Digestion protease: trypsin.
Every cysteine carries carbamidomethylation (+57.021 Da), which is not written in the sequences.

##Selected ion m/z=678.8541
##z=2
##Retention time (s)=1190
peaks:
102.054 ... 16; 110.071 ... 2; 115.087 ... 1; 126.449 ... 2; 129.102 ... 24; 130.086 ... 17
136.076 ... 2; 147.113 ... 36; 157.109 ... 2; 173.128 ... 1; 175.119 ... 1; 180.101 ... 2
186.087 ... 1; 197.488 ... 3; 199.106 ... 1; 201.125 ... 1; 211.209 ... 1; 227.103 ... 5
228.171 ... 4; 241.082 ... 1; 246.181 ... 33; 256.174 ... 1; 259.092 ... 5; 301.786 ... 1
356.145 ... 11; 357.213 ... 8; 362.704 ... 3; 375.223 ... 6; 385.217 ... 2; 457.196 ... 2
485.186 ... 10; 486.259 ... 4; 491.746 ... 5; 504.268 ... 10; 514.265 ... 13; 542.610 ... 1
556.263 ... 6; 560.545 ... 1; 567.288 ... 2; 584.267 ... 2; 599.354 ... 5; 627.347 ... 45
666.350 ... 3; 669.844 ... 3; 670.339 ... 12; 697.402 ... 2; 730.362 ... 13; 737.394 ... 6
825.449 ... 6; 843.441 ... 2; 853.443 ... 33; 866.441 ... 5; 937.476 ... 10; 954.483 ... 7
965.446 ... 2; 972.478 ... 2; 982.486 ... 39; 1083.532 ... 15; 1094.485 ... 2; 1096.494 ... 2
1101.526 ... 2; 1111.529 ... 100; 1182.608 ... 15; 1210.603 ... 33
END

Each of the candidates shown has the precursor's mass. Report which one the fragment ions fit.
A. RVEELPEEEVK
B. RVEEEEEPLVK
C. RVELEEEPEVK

(A)

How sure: confident
Matched peaks:
102.054: Imm-E
129.102: y1-H2O
130.086: y1-NH3
147.113: y1
199.106: PE-CO internal
227.103: PE internal
228.171: y2-H2O
241.082: EE-H2O internal
246.181: y2
256.174: b2
259.092: EE internal
356.145: PEE internal
357.213: y3-H2O
362.704: b6^2+
375.223: y3
385.217: b3
485.186: PEEE internal
486.259: y4-H2O
491.746: b8^2+
504.268: y4
514.265: b4
556.263: b9^2+
599.354: a5
627.347: b5
669.844: precursor-H2O^2+
670.339: precursor-NH3^2+
730.362: y6
825.449: y7-H2O
843.441: y7
853.443: b7
954.483: y8-H2O
965.446: b8-NH3
972.478: y8
982.486: b8
1083.532: y9-H2O
1094.485: b9-NH3
1101.526: y9
1111.529: b9
1182.608: y10-H2O
1210.603: b10